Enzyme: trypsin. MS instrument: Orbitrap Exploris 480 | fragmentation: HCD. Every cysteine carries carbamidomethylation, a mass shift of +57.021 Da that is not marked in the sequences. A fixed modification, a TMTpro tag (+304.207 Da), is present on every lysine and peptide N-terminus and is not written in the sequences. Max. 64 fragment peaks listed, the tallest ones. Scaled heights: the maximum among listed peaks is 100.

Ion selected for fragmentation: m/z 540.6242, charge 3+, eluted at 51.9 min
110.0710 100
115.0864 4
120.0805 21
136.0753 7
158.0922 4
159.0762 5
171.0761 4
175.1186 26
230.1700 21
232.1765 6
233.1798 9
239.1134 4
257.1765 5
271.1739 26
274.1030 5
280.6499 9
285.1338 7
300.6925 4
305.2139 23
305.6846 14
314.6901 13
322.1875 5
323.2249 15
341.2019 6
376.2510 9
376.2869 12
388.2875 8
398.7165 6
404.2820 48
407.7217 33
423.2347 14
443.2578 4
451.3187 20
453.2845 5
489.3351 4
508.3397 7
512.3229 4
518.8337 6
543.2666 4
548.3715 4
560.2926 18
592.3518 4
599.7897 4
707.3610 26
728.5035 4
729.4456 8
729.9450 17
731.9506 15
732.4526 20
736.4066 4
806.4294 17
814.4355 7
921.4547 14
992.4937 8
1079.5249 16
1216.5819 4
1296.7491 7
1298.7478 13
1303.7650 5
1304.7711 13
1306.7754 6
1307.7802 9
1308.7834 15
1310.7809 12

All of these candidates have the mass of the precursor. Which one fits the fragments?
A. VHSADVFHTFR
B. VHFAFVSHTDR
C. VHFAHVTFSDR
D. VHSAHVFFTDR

A - VHSADVFHTFR. Count the b and y ions that match: 16 for A, 5 for B, 5 for C and 8 for D.

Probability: 0.99
Assigned peaks:
* 175.1186 = y(1)
* 322.1875 = y(2)
* 423.2347 = y(3)
* 560.2926 = y(4)
* 280.6499 = y(4)++
* 707.3610 = y(5)
* 806.4294 = y(6)
* 921.4547 = y(7)
* 992.4937 = y(8)
* 1079.5249 = y(9)
* 1216.5819 = y(10)
* 404.2820 = b(1)
* 271.1739 = b(2)++
* 314.6901 = b(3)++
* 814.4355 = b(5)
* 407.7217 = b(5)++
* 158.0922 = y(1)-NH3
* 543.2666 = y(4)-NH3
* 599.7897 = y(10)-H2O++
* 305.6846 = b(3)-H2O++
* 341.2019 = b(4)-H2O++
* 398.7165 = b(5)-H2O++
* 376.2869 = a(1)
* 159.0762 = int SA
* 239.1134 = int HT
* 274.1030 = int SAD
* 285.1338 = int FH
* 110.0710 = imm(H)
* 120.0805 = imm(F)
* 305.2139 = tag ion